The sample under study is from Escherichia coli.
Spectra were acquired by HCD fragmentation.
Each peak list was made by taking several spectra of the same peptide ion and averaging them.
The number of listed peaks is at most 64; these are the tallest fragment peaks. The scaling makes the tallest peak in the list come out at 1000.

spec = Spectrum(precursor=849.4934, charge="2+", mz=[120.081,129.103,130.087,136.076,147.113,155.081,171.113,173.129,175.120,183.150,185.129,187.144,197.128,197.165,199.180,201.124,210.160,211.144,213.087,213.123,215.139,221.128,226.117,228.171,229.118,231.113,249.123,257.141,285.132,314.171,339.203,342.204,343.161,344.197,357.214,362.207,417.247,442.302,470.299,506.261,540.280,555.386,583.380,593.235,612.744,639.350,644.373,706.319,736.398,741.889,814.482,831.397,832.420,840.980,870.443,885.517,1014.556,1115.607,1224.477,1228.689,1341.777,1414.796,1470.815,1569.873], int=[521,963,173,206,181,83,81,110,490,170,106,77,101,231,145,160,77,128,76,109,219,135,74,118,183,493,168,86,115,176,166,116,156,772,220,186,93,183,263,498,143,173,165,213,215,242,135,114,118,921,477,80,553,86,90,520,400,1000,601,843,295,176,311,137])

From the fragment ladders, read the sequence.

In neutral form, the 2+ precursor at m/z 849.4934 has a mass of 1696.972 Da.

y ions: C-terminus first, starting mass water plus a proton (19.018):
y1 175.120: +156.102 = R
y3 417.247: +242.127 = a gap that fits E + L/I, or K + N (order open)
y5 644.373: +227.126 = a gap that fits A + R, or L/I + N, or Q + V (order open)
y7 814.482: +170.109 = a gap that fits A + V, or G + L/I (order open)
y8 885.517: +71.035 = A
y9 1014.556: +129.039 = E
y10 1115.607: +101.051 = T
y11 1228.689: +113.082 = L/I
y12 1341.777: +113.088 = L/I
y13 1470.815: +129.038 = E
y14 1569.873: +99.058 = V
Beyond the last y ion, up to the whole peptide (MH+): 128.11 = K

Reading from the N-terminal end, the b series starts at a proton (1.007):
b2 228.171: +227.164 = a gap that fits K + V (order open)
b3 357.214: +129.043 = E
b4 470.299: +113.085 = L/I
b5 583.380: +113.081 = L/I

The steps fix KVELLTEA[170.109][227.126][242.127]R, where a mass stands for residues that they leave open. Read L as L or I.

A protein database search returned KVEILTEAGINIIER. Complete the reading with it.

The gap of 170.109 is GI, calculated 170.106.
The gap of 227.126 is NI, calculated 227.127.
The gap of 242.127 is IE, calculated 242.127.
The peptide's calculated mass is 1696.972 Da.

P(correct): 99%
Peak annotations: 175.120 is y1 | 210.160 is b2-H2O | 211.144 is b2-NH3 | 228.171 is b2 | 339.203 is b3-H2O | 342.204 is VEI internal | 357.214 is b3 | 417.247 is y3 | 442.302 is a4 | 470.299 is b4 | 555.386 is a5 | 583.380 is b5 | 644.373 is y5 | 814.482 is y7 | 840.980 is parent-NH3^2+ | 885.517 is y8 | 1014.556 is y9 | 1115.607 is y10 | 1228.689 is y11 | 1341.777 is y12 | 1470.815 is y13 | 1569.873 is y14